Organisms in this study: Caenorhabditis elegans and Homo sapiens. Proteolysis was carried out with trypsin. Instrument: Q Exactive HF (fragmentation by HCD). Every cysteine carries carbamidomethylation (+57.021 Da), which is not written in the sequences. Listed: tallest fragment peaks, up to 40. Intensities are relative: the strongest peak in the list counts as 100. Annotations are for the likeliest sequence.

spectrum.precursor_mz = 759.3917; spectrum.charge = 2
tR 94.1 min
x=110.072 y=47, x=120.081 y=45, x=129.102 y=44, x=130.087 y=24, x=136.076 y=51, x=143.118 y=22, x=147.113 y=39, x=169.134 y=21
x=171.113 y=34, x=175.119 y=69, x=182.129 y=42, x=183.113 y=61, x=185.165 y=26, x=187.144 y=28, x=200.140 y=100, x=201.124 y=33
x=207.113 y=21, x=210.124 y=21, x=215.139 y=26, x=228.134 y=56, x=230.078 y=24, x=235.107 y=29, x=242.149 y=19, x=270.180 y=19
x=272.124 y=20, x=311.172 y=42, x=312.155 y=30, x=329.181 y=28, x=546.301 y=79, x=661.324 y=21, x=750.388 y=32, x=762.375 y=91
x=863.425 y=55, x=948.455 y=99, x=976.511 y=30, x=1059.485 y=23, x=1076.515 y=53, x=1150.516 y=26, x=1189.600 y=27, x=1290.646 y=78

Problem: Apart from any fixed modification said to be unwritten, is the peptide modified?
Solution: Negative.

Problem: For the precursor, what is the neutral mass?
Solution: 1516.769 Da, obtained as 2 × (m/z − 1.00728).

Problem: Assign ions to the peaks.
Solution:
175.119  y1
546.301  y5
661.324  y6
762.375  y7
948.455  y8
1076.515  y9
1189.600  y10
1290.646  y11
228.134  b2
329.181  b3
1059.485  y9-NH3
210.124  b2-H2O
311.172  b3-H2O
312.155  b3-NH3
200.140  a2
750.388  precursor-H2O++
183.113  int VT-H2O
187.144  int TL-CO
201.124  int VT
215.139  int TL
242.149  int LQ

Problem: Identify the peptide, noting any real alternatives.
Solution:
  QVTLQWTDGNTVR [0.99]